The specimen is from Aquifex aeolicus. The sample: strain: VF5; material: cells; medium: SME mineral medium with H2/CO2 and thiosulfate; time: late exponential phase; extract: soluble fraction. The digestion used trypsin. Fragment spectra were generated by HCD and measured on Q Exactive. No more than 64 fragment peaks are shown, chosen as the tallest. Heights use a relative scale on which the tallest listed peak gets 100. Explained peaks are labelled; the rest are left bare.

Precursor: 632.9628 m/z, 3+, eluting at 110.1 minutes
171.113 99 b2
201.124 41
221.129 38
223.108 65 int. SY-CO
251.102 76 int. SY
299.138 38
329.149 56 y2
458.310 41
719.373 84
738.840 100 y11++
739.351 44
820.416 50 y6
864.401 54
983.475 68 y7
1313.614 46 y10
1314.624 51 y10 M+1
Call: VASYYGC(cam)LYTRPHFY
Est. probability: 0.99
Other possibilities: none in contention
Calculated mass: 1895.8665 Da
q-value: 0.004
Organism: Aquifex aeolicus